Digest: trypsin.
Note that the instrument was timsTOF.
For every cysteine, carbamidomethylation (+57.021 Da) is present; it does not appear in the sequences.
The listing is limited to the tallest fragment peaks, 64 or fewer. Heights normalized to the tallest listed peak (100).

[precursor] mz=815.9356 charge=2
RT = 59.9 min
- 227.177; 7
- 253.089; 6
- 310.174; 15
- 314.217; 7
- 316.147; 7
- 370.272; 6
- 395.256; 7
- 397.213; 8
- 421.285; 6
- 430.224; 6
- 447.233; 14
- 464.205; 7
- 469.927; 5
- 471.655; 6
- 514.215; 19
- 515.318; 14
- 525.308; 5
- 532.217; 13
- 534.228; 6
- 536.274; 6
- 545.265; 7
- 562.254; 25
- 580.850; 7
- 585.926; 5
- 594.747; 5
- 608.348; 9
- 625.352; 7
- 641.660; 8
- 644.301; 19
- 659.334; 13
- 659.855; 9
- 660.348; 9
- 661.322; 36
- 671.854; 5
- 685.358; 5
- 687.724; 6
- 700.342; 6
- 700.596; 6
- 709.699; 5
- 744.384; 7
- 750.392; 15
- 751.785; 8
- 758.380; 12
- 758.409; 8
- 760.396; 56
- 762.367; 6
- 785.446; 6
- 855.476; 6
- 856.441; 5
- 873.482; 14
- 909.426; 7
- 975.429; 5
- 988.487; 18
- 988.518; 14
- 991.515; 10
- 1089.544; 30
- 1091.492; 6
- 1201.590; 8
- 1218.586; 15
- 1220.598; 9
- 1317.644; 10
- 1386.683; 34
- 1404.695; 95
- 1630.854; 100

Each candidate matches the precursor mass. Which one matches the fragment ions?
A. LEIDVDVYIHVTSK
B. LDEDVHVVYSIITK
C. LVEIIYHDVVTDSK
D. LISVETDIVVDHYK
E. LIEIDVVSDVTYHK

LISVETDIVVDHYK, candidate D. The counts of b and y ions that match are 0 for A, 0 for B, 0 for C, 14 for D and 4 for E.

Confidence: firm, 99%
Annotation:
ion	m/z
b2	227.177
int DH	253.089
y2	310.174
int SVE	316.147
b4-H2O	395.256
y3	447.233
y9-H2O 2+	536.274
y4	562.254
b6-H2O	625.352
y5-NH3	644.301
y11 2+	659.334
y5	661.322
y13-H2O 2+	750.392
b7	758.380
y6	760.396
y7-H2O	855.476
y7-NH3	856.441
y7	873.482
y8	988.518
y9	1089.544
y10-NH3	1201.590
y10	1218.586
y11	1317.644
y12-H2O	1386.683
y12	1404.695
parent	1630.854